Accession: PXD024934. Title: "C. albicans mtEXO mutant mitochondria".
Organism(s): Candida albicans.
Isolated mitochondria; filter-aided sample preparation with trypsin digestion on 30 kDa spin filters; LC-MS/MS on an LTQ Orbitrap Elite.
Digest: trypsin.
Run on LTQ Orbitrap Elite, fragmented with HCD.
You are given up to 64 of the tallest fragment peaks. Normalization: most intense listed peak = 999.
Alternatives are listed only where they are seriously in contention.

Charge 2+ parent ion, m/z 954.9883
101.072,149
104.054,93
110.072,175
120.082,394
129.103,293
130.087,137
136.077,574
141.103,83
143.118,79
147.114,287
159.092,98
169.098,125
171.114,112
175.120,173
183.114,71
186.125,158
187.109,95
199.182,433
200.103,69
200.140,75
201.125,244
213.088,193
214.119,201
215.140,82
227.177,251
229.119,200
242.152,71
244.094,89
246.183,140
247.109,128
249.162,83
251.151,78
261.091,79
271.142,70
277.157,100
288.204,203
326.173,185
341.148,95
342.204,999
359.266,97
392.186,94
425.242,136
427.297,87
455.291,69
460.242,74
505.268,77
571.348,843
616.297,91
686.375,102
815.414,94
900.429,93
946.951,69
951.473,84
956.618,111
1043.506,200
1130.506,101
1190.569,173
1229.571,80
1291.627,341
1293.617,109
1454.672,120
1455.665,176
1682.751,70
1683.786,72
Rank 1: ILDLYTFNNEDPDIVK
Est. probability: 99%
Modified residues: none | Molecular formula: C87H133N19O29 | Theoretical neutral mass: 1907.9517 Da | Matched intensity: 67% | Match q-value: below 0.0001 | From protein: rRNA methyltransferase 1, mitochondrial (CAALFM_C204820WA, A0A1D8PHA0) | Position in protein: 174-189 | Organism: Candida albicans | Measured neutral mass: 1907.962 Da
Peak labels: 147.114 y1+ +K; 246.183 y2+ +V; 359.266 y3+ +I; 571.348 y5+ +PD; 686.375 y6+ +D; 815.414 y7+ +E; 1043.506 y9+ +NN; 1190.569 y10+ +F; 1291.627 y11+ +T; 1454.672 y12+ +Y; 227.177 b2+ +IL; 342.204 b3+ +D; 455.291 b4+ +L; 129.103 y1-H2O+; 130.087 y1-NH3+; 199.182 a2+; 427.297 a4+; 201.125 internal-LD-CO; 213.088 internal-DP; 229.119 internal-LD; 244.094 internal-NE; 249.162 internal-LY-CO; 277.157 internal-LY; 326.173 internal-PDI; 392.186 internal-DLY; 425.242 internal-PDIV; 505.268 internal-LDLY; 120.082 immonium F; 136.077 immonium Y; 1455.665 y12+ 13C